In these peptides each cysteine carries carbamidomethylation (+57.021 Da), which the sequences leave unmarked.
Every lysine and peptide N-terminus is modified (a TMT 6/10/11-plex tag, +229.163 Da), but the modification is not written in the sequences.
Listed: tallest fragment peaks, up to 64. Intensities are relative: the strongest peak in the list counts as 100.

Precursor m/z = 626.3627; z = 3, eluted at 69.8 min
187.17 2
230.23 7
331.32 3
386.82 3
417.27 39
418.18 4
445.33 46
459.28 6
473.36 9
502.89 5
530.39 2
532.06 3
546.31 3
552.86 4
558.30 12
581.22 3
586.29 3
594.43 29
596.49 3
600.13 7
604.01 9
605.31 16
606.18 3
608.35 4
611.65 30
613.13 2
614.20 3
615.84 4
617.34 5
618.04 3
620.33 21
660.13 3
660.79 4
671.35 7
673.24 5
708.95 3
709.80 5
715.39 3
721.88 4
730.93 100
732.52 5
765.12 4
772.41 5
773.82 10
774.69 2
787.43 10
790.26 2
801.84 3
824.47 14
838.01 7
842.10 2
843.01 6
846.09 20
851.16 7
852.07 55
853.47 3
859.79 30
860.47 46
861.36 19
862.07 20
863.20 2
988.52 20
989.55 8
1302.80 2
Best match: TQVITTDKDIER
Match probability: 0.99
Competing matches: n/a
PTMs: only the fixed ones
Explained intensity: 50%
Bonds covered: 10 of 11
Protein match: AB-hydrolase YheT (PAPYR_4699, A0ABQ8UM90)
Neutral mass: 1876.066 Da
Fragment ions:
730.93 b(9)++
852.07 b(11)++
445.33 y(5)++
417.27 y(3)+
620.33 precursor-H2O+++
988.52 b(7)+
558.30 b(3)+
787.43 b(10)++
773.82 y(11)++
604.01 y(8)++
989.55 b(7)+ 13C
671.35 b(4)+
459.28 b(2)+
709.80 y(10)++
772.41 b(5)+
502.89 y(6)++
418.18 y(3)+ 13C
331.32 b(1)+
530.39 a(3)+

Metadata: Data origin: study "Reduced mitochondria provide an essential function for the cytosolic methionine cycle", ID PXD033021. The sample material stems from Paratrimastix pyriformis. Conditions of this sample: material: cells; tmt channels: differential centrifugation subcellular fractions (LOPIT). Proteins were digested with trypsin. The instrument was Orbitrap Fusion, and the fragmentation method was CID. The fragment scans are low resolution (about ±0.5 m/z).